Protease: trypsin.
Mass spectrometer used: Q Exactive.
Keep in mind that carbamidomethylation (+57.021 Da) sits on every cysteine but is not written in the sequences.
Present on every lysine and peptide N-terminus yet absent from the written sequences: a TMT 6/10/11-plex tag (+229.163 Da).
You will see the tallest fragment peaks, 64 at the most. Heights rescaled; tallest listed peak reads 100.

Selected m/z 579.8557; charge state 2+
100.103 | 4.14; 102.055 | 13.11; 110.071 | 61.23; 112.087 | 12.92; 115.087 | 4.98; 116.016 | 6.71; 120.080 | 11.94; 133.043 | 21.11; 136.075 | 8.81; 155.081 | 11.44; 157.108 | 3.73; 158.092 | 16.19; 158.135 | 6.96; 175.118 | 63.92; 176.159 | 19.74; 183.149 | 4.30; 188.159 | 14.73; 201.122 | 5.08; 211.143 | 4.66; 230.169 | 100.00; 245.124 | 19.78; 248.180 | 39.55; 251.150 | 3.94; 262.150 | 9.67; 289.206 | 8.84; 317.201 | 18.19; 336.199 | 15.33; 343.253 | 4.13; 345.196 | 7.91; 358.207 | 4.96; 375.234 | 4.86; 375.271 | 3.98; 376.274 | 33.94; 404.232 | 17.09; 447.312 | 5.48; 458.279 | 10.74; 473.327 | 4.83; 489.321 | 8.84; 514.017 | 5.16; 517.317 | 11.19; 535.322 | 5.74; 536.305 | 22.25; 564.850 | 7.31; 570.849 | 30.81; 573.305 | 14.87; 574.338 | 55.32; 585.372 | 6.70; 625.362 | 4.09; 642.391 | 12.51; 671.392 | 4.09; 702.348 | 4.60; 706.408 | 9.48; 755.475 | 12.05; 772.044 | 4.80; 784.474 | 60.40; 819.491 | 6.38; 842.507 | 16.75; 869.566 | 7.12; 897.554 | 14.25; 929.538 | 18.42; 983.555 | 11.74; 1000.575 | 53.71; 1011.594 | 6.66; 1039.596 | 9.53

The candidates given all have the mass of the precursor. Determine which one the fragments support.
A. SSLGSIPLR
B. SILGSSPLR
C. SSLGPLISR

Choose C, SSLGPLISR.

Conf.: 99%
Peak labels: 175.118 = y1+; 262.150 = y2+; 375.234 = y3+; 585.372 = y5+; 642.391 = y6+; 755.475 = y7+; 842.507 = y8+; 317.201 = b1+; 404.232 = b2+; 517.317 = b3+; 574.338 = b4+; 671.392 = b5+; 784.474 = b6+; 897.554 = b7+; 157.108 = y1-H2O+; 158.092 = y1-NH3+; 245.124 = y2-NH3+; 358.207 = y3-NH3+; 625.362 = y6-NH3+; 289.206 = a1+; 489.321 = a3+; 869.566 = a7+; 570.849 = p-H2O++; 112.087 = imm R-NH3; 230.169 = tag ion